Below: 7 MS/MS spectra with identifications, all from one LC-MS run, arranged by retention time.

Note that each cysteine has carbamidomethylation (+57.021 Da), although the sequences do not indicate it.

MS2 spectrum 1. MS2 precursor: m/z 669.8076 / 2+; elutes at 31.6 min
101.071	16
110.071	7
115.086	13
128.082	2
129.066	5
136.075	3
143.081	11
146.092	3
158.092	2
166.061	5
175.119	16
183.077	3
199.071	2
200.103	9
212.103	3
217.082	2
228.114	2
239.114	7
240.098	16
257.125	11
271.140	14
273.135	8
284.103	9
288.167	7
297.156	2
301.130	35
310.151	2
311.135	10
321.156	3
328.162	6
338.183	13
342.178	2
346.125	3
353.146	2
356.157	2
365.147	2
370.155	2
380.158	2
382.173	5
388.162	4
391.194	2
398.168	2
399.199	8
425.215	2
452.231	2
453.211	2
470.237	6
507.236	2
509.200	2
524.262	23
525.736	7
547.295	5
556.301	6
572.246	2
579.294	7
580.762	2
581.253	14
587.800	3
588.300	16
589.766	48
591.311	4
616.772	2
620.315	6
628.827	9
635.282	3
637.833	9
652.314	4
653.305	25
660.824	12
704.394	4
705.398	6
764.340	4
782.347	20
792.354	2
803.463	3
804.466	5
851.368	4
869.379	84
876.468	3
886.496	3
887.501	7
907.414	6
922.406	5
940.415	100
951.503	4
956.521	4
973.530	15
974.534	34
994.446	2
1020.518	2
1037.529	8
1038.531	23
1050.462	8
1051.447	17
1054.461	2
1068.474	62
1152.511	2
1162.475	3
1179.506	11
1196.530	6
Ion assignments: immonium Q (101.071), a2 (115.086), immonium Y (136.075), b2 (143.081), y1-NH3 (158.092), y1 (175.119), int(SE-H2O) (199.071), int(AQ) (200.103), int(SE) (217.082), int(QQ) (257.125), b3 (271.140), y2-NH3 (321.156), int(AQQ) (328.162), y2 (338.183), int(SEE) (346.125), b4-NH3 (382.173), b4 (399.199), b5-NH3 (453.211), b5 (470.237), y3-NH3 (507.236), y3 (524.262), y8-H2O++ (525.736), y9-H2O++ (589.766), y4 (653.305), y5-H2O (764.340), y5 (782.347), y6-H2O (851.368), y6 (869.379), y7-H2O (922.406), y7 (940.415), y8-H2O (1050.462), y8-NH3 (1051.447), y8 (1068.474), y9-NH3 (1179.506), y9 (1196.530)
Call: AAQQASEEWYR (99%)
PTMs: none
Elemental formula: C58H83N17O20
Bond coverage: 9 of 10
From protein: Membrane-associated protein VIPP1, chloroplastic (VIPP1, Q03943)
Measured neutral mass: 1337.601 Da
Likely co-fragmented peptide: YHSM[+15.9949]VLSISER (2+), giving b2 (301.130), b3 (388.162), y3 (391.194), y5 (591.311), y6 (704.394), y7 (803.463), y9 (1037.529)

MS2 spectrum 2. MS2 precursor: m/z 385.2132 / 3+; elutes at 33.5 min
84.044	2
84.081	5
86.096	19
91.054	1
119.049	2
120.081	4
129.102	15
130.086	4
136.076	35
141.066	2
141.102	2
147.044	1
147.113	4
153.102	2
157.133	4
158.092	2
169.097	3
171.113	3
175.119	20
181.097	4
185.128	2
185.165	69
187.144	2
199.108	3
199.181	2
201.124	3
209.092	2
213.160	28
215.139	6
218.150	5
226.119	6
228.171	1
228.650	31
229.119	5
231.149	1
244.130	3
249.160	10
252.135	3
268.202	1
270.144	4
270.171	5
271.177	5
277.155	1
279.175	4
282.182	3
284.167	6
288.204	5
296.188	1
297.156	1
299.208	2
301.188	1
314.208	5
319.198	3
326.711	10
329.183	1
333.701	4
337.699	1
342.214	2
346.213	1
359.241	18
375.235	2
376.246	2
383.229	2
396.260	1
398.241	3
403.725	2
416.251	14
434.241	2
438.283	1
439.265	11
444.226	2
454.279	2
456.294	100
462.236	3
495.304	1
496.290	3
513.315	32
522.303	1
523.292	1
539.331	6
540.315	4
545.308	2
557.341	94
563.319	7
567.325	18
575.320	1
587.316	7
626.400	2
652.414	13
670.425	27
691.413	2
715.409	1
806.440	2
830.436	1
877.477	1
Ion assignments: immonium K-NH3 (84.081), immonium L/I (86.096), immonium F (120.081), y1-H2O (129.102), y1-NH3 (130.086), immonium Y (136.076), y1 (147.113), y2-NH3 (201.124), y2 (218.150), a2 (249.160), b2 (277.155), y3-H2O (301.188), y3 (319.198), y6-NH3++ (337.699), y6++ (346.213), y4-H2O (398.241), y7++ (403.725), y4 (416.251), y5-H2O (545.308), y5 (563.319), y6 (691.413), y7 (806.440), y8 (877.477)
Call: YLADKFPTAK (99%)
PTMs: none
Elemental formula: C55H84N12O15
Bond coverage: 8 of 9
From protein: Methyltransferase domain-containing protein (KIW84_073689, A0A9D4VQQ2)
Measured neutral mass: 1152.618 Da
Likely co-fragmented peptide: VLTPALR (2+), giving y1 (175.119), b2 (213.160), y2 (288.204), b3 (314.208), y3 (359.241), y4 (456.294), y5 (557.341), y6 (670.425)

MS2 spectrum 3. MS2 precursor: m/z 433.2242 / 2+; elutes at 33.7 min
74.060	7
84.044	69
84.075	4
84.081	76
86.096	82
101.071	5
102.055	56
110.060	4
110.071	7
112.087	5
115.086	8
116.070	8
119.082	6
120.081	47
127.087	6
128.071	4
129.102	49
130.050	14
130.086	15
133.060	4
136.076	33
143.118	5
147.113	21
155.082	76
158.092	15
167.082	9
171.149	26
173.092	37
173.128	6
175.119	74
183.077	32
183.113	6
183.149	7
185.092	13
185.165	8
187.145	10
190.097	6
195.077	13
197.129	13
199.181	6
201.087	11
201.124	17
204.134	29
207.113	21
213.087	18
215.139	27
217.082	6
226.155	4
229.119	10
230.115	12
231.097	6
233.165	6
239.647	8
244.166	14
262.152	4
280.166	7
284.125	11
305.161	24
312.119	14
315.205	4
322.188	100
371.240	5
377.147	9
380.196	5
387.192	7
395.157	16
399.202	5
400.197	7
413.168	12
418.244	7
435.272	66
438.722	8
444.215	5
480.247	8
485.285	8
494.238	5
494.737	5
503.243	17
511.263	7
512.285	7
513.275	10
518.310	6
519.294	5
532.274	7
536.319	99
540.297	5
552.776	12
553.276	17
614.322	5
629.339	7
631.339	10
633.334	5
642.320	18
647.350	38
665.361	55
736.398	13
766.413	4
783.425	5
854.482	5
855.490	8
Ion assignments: immonium T (74.060), immonium E-H2O (84.044), immonium L/I (86.096), a1 (102.055), immonium R-NH3 (112.087), immonium F (120.081), y1-NH3 (158.092), a2 (173.092), y1 (175.119), b2-H2O (183.077), int(TL-CO) (187.145), int(TL-H2O) (197.129), b2 (201.087), int(ET-H2O) (213.087), int(TL) (215.139), int(ET) (231.097), y2-NH3 (305.161), b3-H2O (312.119), y2 (322.188), b4-H2O (413.168), y3-NH3 (418.244), y3 (435.272), y4-H2O (518.310), y4-NH3 (519.294), y4 (536.319), y5-H2O (647.350), y5 (665.361), y6 (736.398)
Call: EAETLFR (99%)
PTMs: none
Elemental formula: C38H60N10O13
Bond coverage: 6 of 6
Measured neutral mass: 864.434 Da

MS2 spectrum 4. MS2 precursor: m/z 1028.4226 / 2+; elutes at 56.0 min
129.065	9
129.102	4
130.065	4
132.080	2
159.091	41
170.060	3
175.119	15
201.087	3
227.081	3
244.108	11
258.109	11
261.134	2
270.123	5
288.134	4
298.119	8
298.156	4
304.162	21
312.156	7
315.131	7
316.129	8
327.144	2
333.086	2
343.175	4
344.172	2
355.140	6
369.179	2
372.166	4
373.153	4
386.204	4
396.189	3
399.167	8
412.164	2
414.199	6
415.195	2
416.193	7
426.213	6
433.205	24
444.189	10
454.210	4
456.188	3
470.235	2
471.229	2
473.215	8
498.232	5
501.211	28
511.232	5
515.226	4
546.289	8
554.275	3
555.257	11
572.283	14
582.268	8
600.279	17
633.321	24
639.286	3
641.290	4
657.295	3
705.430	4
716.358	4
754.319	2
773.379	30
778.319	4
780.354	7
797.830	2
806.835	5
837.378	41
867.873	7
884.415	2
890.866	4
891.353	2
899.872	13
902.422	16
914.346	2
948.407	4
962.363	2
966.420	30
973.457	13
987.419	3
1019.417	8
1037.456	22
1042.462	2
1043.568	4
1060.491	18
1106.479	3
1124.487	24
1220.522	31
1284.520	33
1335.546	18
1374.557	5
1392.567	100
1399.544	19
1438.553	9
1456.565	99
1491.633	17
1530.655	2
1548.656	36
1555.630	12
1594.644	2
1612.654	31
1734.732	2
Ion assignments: b2 (129.065), immonium W (159.091), y1 (175.119), int(AE) (201.087), int(WG) (244.108), b3 (258.109), int(EW-CO) (288.134), int(EW-H2O) (298.119), y2 (304.162), int(EW) (316.129), int(GDC) (333.086), int(WGV) (343.175), int(EWG-H2O) (355.140), int(EWG) (373.153), y3-H2O (415.195), a4 (416.193), y3 (433.205), b4 (444.189), a5 (473.215), b5 (501.211), y4 (546.289), a6 (572.283), b6-H2O (582.268), b6 (600.279), y5 (633.321), b7-H2O (639.286), b7 (657.295), y6-CH4SO (716.358), b8-H2O (754.319), y7-CH4SO (773.379), y14++ (778.319), y6 (780.354), y15-H2O++ (797.830), y15++ (806.835), y7 (837.378), y16-CH4SO++ (867.873), y16-H2O++ (890.866), y16-NH3++ (891.353), y16++ (899.872), y8-CH4SO (902.422), b9-H2O (914.346), y8-H2O (948.407), y8 (966.420), y9-CH4SO (973.457), precursor-H2O++ (1019.417), y9 (1037.456), y10-CH4SO (1060.491), y10-H2O (1106.479), y10 (1124.487), y11-CH4SO (1220.522), y11 (1284.520), y12-CH4SO (1335.546), y13-CH4SO (1392.567), y12 (1399.544), y13-H2O (1438.553), y13 (1456.565), y14-CH4SO (1491.633), y15-CH4SO (1548.656), y14 (1555.630), y15-H2O (1594.644), y15 (1612.654), y16-CH4SO (1734.732)
Call: GAEWGVGDCSAEGM[+15.9949]SIEER (99%)
PTMs: oxidation on M14
Elemental formula: C82H126N24O34S2
Bond coverage: 17 of 18
From protein: Uncharacterized protein (KIW84_023750, A0A9D5B6W1)
Measured neutral mass: 2054.831 Da

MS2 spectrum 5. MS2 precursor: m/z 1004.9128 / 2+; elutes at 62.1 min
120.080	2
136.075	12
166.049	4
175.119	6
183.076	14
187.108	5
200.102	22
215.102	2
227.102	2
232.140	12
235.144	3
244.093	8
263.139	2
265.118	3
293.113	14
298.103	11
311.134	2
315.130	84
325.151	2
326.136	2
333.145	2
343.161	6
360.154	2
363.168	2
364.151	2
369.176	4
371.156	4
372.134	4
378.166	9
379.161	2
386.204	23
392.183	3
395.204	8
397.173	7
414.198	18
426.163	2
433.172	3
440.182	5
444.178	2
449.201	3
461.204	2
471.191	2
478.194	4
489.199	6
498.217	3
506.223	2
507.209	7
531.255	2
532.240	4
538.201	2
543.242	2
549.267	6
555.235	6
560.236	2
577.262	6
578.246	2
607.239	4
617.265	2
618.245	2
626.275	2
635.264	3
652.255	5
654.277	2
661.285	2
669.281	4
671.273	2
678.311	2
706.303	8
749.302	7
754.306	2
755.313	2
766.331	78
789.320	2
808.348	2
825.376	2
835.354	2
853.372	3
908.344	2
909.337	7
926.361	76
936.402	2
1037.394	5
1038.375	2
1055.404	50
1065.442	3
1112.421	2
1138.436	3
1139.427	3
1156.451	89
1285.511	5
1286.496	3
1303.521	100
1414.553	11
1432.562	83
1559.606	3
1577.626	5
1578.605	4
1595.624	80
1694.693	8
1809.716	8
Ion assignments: immonium F (120.080), immonium Y (136.075), y1 (175.119), b2-NH3 (183.076), int(DV-CO) (187.108), b2 (200.102), int(DV) (215.102), y2 (232.140), int(VY-CO) (235.144), int(QD) (244.093), int(VY) (263.139), int(YE-CO) (265.118), int(YE) (293.113), b3-NH3 (298.103), b3 (315.130), int(QDV) (343.161), int(CPN) (372.134), int(DVY) (378.166), a4 (386.204), int(VYE) (392.183), y3 (395.204), b4-NH3 (397.173), b4 (414.198), int(YEF) (440.182), int(QDVY) (506.223), int(DVYE) (507.209), int(FTEC) (538.201), a5 (549.267), y4 (555.235), b5-NH3 (560.236), b5 (577.262), y5 (669.281), a6 (678.311), b6 (706.303), y6-NH3 (749.302), y6 (766.331), a7 (825.376), b7 (853.372), y7-NH3 (909.337), y7 (926.361), b8-H2O (936.402), y8-H2O (1037.394), y8-NH3 (1038.375), y8 (1055.404), y9-H2O (1138.436), y9-NH3 (1139.427), y9 (1156.451), y10-H2O (1285.511), y10-NH3 (1286.496), y10 (1303.521), y11-H2O (1414.553), y11 (1432.562), y12-H2O (1577.626), y12-NH3 (1578.605), y12 (1595.624), y13 (1694.693), y14 (1809.716)
Call: AQDVYEFTECPNCYGR (99%)
PTMs: only the fixed ones
Elemental formula: C85H121N23O30S2
Bond coverage: 14 of 15
From protein: Proteasome subunit alpha type-2 (KIW84_066451, A0A9D5ADU8)
Measured neutral mass: 2007.811 Da

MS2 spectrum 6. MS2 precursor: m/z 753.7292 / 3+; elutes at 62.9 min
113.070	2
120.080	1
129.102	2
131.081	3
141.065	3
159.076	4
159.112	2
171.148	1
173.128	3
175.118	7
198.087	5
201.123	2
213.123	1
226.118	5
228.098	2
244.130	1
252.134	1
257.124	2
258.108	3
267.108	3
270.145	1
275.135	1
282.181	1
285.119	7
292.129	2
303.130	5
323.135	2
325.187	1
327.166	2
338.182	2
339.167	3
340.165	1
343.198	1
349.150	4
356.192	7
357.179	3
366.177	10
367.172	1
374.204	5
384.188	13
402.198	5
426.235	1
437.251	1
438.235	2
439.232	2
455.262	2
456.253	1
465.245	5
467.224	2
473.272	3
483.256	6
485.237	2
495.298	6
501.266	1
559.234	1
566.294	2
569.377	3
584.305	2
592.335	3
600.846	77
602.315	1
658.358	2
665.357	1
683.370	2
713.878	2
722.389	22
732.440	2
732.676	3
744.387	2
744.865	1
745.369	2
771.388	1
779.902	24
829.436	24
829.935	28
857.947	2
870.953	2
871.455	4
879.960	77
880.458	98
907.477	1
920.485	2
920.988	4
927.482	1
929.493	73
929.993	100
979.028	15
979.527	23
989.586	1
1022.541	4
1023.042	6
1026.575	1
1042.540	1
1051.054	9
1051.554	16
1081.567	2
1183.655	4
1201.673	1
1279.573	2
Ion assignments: a2 (131.081), b2-H2O (141.065), b2 (159.076), int(VT-CO) (173.128), y1 (175.118), b3-H2O (198.087), int(VT) (201.123), int(GSV-H2O) (226.118), int(GSV) (244.130), a4 (275.135), b4-H2O (285.119), b4 (303.130), int(GSVV) (343.198), a5 (374.204), b5-H2O (384.188), b5 (402.198), a6 (473.272), b6-H2O (483.256), y8++ (495.298), b6 (501.266), y5 (569.377), b7-H2O (584.305), y10-NH3++ (592.335), y10++ (600.846), b7 (602.315), y11++ (658.358), b8-H2O (683.370), y12-NH3++ (713.878), y12++ (722.389), y6 (732.440), y13-NH3++ (771.388), y13++ (779.902), y14++ (829.436), y14++ iso1 (829.935), y15-H2O++ (870.953), y15-NH3++ (871.455), y15++ (879.960), y15++ iso1 (880.458), y16-H2O++ (920.485), y16-NH3++ (920.988), y16++ (929.493), y16++ iso1 (929.993), y17++ (979.028), y17++ iso1 (979.527), y8 (989.586), y18++ (1022.541), y18++ iso1 (1023.042), y19-NH3++ (1042.540), y19++ (1051.054), y19++ iso1 (1051.554), y10-NH3 (1183.655)
Call: GTGSVVTVDQDPNTRYPVVVR (99%)
PTMs: none
Elemental formula: C97H159N29O33
Bond coverage: 14 of 20
From protein: Uncharacterized protein (KIW84_061780, A0A9D4W584)
Measured neutral mass: 2258.166 Da

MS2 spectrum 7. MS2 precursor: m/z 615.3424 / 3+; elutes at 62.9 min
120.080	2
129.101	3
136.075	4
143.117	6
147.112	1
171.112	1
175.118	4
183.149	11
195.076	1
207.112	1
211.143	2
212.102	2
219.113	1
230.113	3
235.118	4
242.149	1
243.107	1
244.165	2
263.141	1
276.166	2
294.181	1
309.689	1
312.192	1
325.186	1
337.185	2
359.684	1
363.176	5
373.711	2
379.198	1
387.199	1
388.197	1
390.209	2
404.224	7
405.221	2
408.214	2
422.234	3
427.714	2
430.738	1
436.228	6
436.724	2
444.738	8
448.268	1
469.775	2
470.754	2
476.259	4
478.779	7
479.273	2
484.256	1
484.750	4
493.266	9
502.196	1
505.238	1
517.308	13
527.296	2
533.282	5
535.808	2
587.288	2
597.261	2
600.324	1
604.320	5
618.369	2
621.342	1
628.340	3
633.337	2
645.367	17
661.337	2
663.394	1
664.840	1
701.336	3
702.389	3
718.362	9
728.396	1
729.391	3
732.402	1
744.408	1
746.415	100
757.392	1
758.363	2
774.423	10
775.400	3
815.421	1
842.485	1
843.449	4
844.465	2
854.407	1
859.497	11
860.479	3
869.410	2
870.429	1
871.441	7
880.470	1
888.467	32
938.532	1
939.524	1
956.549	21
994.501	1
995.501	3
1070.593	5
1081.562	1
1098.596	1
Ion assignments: a2 (143.117), b2 (171.112), y1 (175.118), int(LP-CO) (183.149), int(LP) (211.143), int(NP) (212.102), int(TQ) (230.113), int(PH) (235.118), int(QI) (242.149), int(QN) (243.107), y2 (276.166), int(PIT-H2O) (294.181), int(PIT) (312.192), int(NPI) (325.186), int(PHQ) (363.176), y6++ (373.711), b7-NH3++ (379.198), y3-NH3 (387.199), y3 (404.224), b4 (405.221), b8-NH3++ (436.228), b8++ (444.738), y8-H2O++ (469.775), int(LPHQ) (476.259), y8++ (478.779), b9-H2O++ (484.256), b9-NH3++ (484.750), b9++ (493.266), y4 (517.308), b5 (533.282), b11++ (600.324), int(PHQIQ) (604.320), y5-NH3 (628.340), y5 (645.367), int(PHQIQN) (718.362), y6-NH3 (729.391), y6 (746.415), b7-NH3 (757.392), b7 (774.423), y7 (859.497), b8-NH3 (871.441), b8 (888.467), y8-H2O (938.532), y8-NH3 (939.524), y8 (956.549), y9 (1070.593), b10 (1098.596)
Call: GLPHQIQNPITQIQTR (99%)
PTMs: none
Elemental formula: C80H134N26O24
Bond coverage: 12 of 15
Measured neutral mass: 1843.005 Da

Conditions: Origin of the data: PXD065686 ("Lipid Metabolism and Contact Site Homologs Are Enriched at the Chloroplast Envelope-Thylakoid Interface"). Sample organism: Lathyrus oleraceus. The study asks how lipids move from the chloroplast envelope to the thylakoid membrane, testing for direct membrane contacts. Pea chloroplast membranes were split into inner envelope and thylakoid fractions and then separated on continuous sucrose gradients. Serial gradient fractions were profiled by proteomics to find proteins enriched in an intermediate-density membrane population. The sample: material: chloroplast membrane fraction; extract: sucrose gradient membrane fraction, in-gel tryptic digest. Protein digestion was performed with trypsin. Instrument | Orbitrap Eclipse.